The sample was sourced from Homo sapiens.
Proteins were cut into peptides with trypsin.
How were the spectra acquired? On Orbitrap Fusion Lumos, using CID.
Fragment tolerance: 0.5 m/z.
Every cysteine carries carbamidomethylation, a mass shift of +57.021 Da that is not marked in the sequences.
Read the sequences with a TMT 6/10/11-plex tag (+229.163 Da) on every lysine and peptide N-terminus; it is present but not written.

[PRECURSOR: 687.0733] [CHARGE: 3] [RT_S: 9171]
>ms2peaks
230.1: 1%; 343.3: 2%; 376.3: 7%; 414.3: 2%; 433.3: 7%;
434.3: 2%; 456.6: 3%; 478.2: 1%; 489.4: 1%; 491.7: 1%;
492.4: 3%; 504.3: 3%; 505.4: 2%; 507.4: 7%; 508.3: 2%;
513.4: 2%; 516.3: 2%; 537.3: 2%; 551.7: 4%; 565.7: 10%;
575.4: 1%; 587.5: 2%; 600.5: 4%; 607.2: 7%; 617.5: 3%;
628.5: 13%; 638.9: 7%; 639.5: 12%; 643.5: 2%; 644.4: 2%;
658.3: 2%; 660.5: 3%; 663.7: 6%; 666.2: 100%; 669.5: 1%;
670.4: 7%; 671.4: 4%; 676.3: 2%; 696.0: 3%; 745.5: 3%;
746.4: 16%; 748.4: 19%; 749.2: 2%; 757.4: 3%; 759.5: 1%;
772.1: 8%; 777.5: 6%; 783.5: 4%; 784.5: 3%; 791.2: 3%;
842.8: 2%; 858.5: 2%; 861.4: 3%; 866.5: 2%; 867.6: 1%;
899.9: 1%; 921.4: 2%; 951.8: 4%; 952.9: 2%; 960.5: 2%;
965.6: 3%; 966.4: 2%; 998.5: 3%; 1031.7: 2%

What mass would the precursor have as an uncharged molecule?
Applying (m/z − 1.00728) × 3 yields 2058.198 Da.

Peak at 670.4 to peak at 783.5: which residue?
That is a gap of 113.1, so it matches leucine or isoleucine (L/I) (residue mass 113.1).

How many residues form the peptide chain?
Residues: 11.

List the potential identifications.
1. KPLNAFM[Oxidation]LYMK	99%

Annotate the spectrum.
y1 = 376.3 | y2 = 507.4 | y2 iso1 = 508.3 | b6^2+ = 565.7 | b1 = 587.5 | y3 = 670.4 | y3 iso1 = 671.4 | y4 = 783.5

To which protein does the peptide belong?
Lymphoid enhancer-binding factor 1 (LEF1, Q9UJU2), residues 301 to 311; the same sequence is also encoded elsewhere (other genes: 3).

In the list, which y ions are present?
y1, y2, y3 and y4.

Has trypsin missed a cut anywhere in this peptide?
No site was missed.

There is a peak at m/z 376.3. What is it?
The ion observed at m/z 376.3 is y1. It represents the last residue (K), charge 1+.